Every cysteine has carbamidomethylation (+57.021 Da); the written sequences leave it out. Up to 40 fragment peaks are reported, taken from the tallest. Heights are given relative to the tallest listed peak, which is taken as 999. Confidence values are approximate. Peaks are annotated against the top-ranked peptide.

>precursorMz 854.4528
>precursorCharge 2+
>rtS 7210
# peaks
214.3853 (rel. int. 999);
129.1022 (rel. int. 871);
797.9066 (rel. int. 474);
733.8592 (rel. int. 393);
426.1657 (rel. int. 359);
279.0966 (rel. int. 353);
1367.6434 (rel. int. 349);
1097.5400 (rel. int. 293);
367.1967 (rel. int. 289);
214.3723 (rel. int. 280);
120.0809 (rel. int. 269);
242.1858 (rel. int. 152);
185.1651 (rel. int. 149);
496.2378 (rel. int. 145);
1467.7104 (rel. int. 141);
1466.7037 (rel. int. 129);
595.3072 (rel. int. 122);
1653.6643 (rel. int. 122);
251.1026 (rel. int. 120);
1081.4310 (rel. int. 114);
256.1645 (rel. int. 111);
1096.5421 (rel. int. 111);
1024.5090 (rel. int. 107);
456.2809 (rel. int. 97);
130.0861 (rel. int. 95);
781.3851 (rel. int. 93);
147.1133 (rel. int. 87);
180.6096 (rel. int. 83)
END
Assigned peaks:
- 129.1022: y1-18
- 130.0861: y1-17
- 147.1133: y1
- 242.1858: b2
- 367.1967: y3
- 456.2809: b4
- 496.2378: y4
- 595.3072: y5
- 733.8592: y12(2+)
- 781.3851: y6
- 797.9066: y13(2+)
- 1024.5090: y8
- 1367.6434: y11
- 1466.7037: y12
- 1467.7104: y12+i
Proposed peptide: IKVDN(deam)IDKWVEGYK
Estimated probability: 0.95
Modifications: deamidation on N5 | Elemental formula: C79H122N18O24 | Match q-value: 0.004 | Protein match: NADP-dependent malic enzyme (NAMH_1202, B9LAD8) | Position in protein: 406-419 | Observed mass: 1706.891 Da | Residues whose order the peaks leave open: N5-I6, D7-K8, G12-Y13

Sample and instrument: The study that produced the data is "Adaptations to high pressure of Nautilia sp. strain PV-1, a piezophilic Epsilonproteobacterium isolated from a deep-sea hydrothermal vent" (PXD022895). Source species: Nautilia sp. PV-1. The sample: strain: PV-1; material: cells; genome: NZ_CP026530. The digest was prepared with trypsin. The instrument was Q Exactive HF.